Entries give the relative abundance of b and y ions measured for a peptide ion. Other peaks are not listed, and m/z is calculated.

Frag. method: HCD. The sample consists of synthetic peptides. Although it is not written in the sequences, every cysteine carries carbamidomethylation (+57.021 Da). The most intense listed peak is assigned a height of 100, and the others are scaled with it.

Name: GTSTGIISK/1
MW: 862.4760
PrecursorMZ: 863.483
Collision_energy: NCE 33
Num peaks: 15
147.113 18 y1
159.076 8 b2
234.145 56 y2
246.108 8 b3
347.156 5 b4
347.229 100 y3
404.178 39 b5
460.313 19 y4
517.262 44 b6
517.334 30 y5
618.382 25 y6
630.346 15 b7
705.414 21 y7
717.378 7 b8
806.462 3 y8

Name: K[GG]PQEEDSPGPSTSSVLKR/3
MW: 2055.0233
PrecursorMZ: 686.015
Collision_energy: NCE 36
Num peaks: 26
175.119 34 y1
303.214 12 y2
340.198 21 b2
395.743 8 y7++
416.298 12 y3
439.259 8 y8++
468.257 14 b3
487.785 38 y9++
515.366 17 y4
516.296 15 y10++
564.822 37 y11++
597.299 12 b4
602.398 33 y5
608.338 8 y12++
689.430 69 y6
726.342 12 b5
790.478 73 y7
841.369 18 b6
877.510 100 y8
907.450 8 y17++
928.401 60 b7
974.563 66 y9
1025.453 7 b8
1031.584 92 y10
1082.475 34 b9
1128.637 44 y11

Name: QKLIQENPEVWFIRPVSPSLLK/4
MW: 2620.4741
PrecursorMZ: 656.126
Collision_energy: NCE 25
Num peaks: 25
147.113 3 y1
370.245 2 b3
370.719 2 b6++
427.740 5 b7++
481.622 2 y12+++
483.329 2 b4
514.645 1 y13+++
540.788 7 b9++
555.356 6 y10++
590.010 60 y15+++
611.388 2 b5
628.024 2 y16+++
628.890 19 y11++
713.725 3 y18+++
721.930 60 y12++
740.430 7 b6
771.464 48 y13++
835.985 15 y14++
840.519 2 y8
854.473 11 b7
884.511 100 y15++
941.533 8 y16++
1006.054 6 y17++
1080.568 3 b9
1179.637 2 b10

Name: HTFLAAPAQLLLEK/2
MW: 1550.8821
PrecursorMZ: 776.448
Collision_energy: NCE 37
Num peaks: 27
147.113 16 y1
239.114 100 b2
276.155 19 y2
369.700 8 b7++
386.182 19 b3
389.239 21 y3
405.219 6 b8++
456.282 1 y8++
469.248 4 b9++
499.266 13 b4
502.324 20 y4
525.790 4 b10++
570.303 17 b5
615.408 11 y5
641.341 43 b6
743.466 5 y6
809.430 6 b8
814.503 2 y7
911.556 26 y8
937.489 19 b9
982.593 9 y9
1050.573 8 b10
1053.630 8 y10
1163.657 2 b11
1166.714 4 y11
1313.783 5 y12
1414.830 2 y13

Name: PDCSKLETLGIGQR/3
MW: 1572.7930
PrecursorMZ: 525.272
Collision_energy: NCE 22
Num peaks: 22
175.119 3 y1
213.087 12 b2
237.145 3 y4++
322.198 5 y6++
360.199 36 y3
415.689 12 b7++
466.213 19 b8++
473.283 15 y4
522.755 37 b9++
530.305 100 y5
551.266 16 b10++
588.245 12 b5
601.349 3 y11++
607.808 5 b11++
643.389 20 y6
681.364 38 y12++
701.329 3 b6
738.877 37 y13++
744.436 15 y7
830.371 5 b7
873.479 4 y8
931.419 4 b8